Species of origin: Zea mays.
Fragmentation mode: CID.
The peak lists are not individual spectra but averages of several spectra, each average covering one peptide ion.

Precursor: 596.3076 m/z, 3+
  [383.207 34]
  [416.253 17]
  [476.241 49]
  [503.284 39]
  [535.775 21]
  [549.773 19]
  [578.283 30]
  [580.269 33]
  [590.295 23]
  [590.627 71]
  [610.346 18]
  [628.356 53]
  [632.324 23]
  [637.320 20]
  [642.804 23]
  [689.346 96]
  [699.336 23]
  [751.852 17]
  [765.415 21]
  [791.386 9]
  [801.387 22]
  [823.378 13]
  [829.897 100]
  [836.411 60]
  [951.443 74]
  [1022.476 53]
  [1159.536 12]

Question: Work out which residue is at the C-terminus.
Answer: That is arginine (R).

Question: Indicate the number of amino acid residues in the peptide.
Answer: Its length is 17 residues.

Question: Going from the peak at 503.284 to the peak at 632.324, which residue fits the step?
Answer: Spacing 129.040 -> glutamate (E), residue mass 129.043.

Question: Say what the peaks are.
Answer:
416.25: y4
503.28: y5
632.32: y6
689.35: y7
836.41: y8
951.44: y9
1022.48: y10
1159.54: y11
580.27: y11(2+)
751.85: y14(2+)
801.39: y15(2+)
829.90: y16(2+)
628.36: b6
765.42: b7
383.21: b7(2+)
476.24: b9(2+)
549.77: b10(2+)
578.28: b11(2+)
642.80: b12(2+)
610.35: b6-18
590.30: precursor-18(3+)
590.63: precursor-17(3+)

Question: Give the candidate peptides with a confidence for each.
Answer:
- KGVETLHADFGESAIGR (almost certain, 99%)